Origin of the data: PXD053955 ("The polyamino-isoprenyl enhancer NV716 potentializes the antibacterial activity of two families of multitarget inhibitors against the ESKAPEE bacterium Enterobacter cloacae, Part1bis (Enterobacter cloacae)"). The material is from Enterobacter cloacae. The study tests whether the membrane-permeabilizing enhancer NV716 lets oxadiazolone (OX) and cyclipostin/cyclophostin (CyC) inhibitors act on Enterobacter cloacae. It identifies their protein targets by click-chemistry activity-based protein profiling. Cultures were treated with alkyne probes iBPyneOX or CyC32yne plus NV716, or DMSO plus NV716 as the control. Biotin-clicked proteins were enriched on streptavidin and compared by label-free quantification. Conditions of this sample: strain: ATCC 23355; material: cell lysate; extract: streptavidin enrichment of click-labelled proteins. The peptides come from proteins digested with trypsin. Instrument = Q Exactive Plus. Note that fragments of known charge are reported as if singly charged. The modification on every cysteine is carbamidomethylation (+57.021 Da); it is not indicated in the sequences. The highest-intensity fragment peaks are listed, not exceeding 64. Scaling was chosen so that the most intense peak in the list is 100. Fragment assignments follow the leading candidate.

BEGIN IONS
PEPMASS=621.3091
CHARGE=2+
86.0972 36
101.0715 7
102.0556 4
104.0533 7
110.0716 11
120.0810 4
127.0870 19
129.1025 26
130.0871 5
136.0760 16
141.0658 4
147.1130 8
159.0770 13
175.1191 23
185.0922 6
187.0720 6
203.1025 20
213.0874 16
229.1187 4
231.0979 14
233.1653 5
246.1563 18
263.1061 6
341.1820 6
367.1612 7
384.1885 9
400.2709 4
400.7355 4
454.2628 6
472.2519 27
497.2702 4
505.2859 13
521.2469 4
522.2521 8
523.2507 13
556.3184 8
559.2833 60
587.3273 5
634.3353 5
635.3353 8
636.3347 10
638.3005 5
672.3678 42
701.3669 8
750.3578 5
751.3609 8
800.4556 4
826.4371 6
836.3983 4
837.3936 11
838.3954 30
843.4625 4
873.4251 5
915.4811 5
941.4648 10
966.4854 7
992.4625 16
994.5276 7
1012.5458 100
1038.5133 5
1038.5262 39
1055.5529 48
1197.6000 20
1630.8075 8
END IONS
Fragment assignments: none
Plausible peptides: unassigned
Measured neutral mass: 1240.604 Da